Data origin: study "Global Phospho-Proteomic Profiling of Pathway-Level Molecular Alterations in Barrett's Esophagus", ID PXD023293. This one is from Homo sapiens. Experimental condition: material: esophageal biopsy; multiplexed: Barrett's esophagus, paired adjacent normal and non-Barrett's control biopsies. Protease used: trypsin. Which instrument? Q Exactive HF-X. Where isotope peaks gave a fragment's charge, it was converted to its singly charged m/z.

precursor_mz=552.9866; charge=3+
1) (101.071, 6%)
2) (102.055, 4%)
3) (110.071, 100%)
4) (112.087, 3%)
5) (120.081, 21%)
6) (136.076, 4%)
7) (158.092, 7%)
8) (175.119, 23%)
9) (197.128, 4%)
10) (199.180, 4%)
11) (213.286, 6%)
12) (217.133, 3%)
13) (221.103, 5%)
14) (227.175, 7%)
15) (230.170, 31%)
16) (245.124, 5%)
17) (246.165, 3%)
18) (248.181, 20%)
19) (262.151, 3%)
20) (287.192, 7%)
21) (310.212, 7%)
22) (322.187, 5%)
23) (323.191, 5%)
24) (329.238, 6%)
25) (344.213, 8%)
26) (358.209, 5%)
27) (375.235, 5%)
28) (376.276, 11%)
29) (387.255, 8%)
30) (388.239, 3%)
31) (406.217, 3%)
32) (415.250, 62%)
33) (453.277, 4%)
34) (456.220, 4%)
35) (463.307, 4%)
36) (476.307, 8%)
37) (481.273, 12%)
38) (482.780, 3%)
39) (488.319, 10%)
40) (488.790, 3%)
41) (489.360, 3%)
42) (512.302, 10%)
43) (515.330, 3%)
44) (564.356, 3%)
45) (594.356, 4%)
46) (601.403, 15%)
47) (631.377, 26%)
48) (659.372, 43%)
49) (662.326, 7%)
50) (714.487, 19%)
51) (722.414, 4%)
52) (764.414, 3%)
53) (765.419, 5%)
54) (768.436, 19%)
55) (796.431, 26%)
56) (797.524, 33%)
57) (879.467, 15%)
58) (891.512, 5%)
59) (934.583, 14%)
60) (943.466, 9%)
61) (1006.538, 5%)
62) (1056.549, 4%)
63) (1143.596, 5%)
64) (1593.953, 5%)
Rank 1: [TMT6plex]-GQPFHM[Oxidation]LLLLSR, 99%
Mods: a TMT 6/10/11-plex tag on the N-terminus and oxidation on M6; Chemical formula: C73[13C]4H126N19[15N]O18S; Theoretical neutral mass: 1655.9384 Da; Precursor error: -0.3 ppm; Cleavages seen: 11 of 11; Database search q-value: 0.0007; Source protein: Protein-glutamine gamma-glutamyltransferase K (TGM1, P22735); Species: Homo sapiens; Precursor neutral mass: 1655.938 Da
Annotated peaks:
1) (101.071, 6%) imm. Q
2) (102.055, 4%) ?
3) (110.071, 100%) imm. H
4) (112.087, 3%) imm. R-NH3
5) (120.081, 21%) imm. F
6) (136.076, 4%) ?
7) (158.092, 7%) y1-NH3+
8) (175.119, 23%) y1+
9) (197.128, 4%) ?
10) (199.180, 4%) internal-LL-CO
11) (213.286, 6%) ?
12) (217.133, 3%) ?
13) (221.103, 5%) ?
14) (227.175, 7%) internal-LL
15) (230.170, 31%) cleaved tag
16) (245.124, 5%) y2-NH3+
17) (246.165, 3%) ?
18) (248.181, 20%) ?
19) (262.151, 3%) y2+
20) (287.192, 7%) b1+
21) (310.212, 7%) ?
22) (322.187, 5%) ?
23) (323.191, 5%) ?
24) (329.238, 6%) ?
25) (344.213, 8%) ?
26) (358.209, 5%) y3-NH3+
27) (375.235, 5%) y3+
28) (376.276, 11%) ?
29) (387.255, 8%) a2+
30) (388.239, 3%) ?
31) (406.217, 3%) ?
32) (415.250, 62%) b2+
33) (453.277, 4%) ?
34) (456.220, 4%) ?
35) (463.307, 4%) ?
36) (476.307, 8%) ?
37) (481.273, 12%) ?
38) (482.780, 3%) ?
39) (488.319, 10%) y4+
40) (488.790, 3%) ?
41) (489.360, 3%) ?
42) (512.302, 10%) b3+
43) (515.330, 3%) ?
44) (564.356, 3%) ?
45) (594.356, 4%) ?
46) (601.403, 15%) y5+
47) (631.377, 26%) a4+
48) (659.372, 43%) b4+
49) (662.326, 7%) ?
50) (714.487, 19%) y6+
51) (722.414, 4%) ?
52) (764.414, 3%) ?
53) (765.419, 5%) ?
54) (768.436, 19%) a5+
55) (796.431, 26%) b5+
56) (797.524, 33%) y7-CH4SO+
57) (879.467, 15%) b6-CH4SO+
58) (891.512, 5%) ?
59) (934.583, 14%) y8-CH4SO+
60) (943.466, 9%) b6+
61) (1006.538, 5%) ?
62) (1056.549, 4%) b7+
63) (1143.596, 5%) ?
64) (1593.953, 5%) ?